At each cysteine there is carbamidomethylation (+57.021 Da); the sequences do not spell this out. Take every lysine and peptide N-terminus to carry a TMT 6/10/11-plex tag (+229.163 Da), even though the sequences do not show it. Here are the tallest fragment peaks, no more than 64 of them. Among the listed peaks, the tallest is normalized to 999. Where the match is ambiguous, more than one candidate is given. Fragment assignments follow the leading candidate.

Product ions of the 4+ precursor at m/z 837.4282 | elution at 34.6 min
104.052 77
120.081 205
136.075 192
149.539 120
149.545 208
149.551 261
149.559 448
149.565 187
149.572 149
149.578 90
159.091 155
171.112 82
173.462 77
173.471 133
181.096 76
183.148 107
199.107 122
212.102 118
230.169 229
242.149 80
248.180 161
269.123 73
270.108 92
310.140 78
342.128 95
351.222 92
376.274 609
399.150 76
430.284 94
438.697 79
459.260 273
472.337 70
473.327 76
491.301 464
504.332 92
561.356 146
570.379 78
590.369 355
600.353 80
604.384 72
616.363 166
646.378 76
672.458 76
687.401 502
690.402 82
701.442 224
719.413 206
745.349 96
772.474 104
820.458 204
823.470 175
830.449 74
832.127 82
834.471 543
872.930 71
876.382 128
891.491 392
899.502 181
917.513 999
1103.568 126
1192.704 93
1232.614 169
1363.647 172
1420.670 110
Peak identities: imm(M) at 104.052; imm(F) at 120.081; imm(W) at 159.091; PT-CO internal at 171.112; PT-H2O internal at 181.096; PT internal at 199.107; PN internal at 212.102; cleaved tag at 230.169; LQ internal at 242.149; GPN internal at 269.123; GPD internal at 270.108; PDE internal at 342.128; y1 at 376.274; GPDE internal at 399.150; b2 at 430.284; y6(2+) at 459.260; y2 at 491.301; y3 at 590.369; b3 at 616.363; b4 at 687.401; y4 at 719.413; y5 at 820.458; b5 at 834.471; b6 at 891.491; y6-H2O at 899.502; y6 at 917.513; b8 at 1103.568; b9 at 1232.614; b10 at 1363.647; b11 at 1420.670
Sequence: SIWAFGPDEMGPNILQDDTLPTEVDK
ID confidence: 0.99
Other possibilities: none
Mods: only the fixed ones | Molecular formula: C144[13C]8H234N32[15N]2O48S | Monoisotopic mass: 3345.6845 Da | Precursor error: -0.2 ppm | Share of listed intensity explained: 62% | Backbone bonds with an ion: 15 of 25 | From protein: 116 kDa u5 small nuclear ribonucleoprotein component-like protein (CTHT_0054900, G0SBV2) | Protein positions: 777-802

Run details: The sample was sourced from Thermochaetoides thermophila. Experimental condition: strain: CGMCC 3.17990; material: mycelium; medium: CCM medium; time: 3 days growth; temperature: 30, 50 and 55 °C mixed in one TMT set; fraction: 12. Protease used: trypsin. Which instrument and fragmentation? Q Exactive Plus and HCD.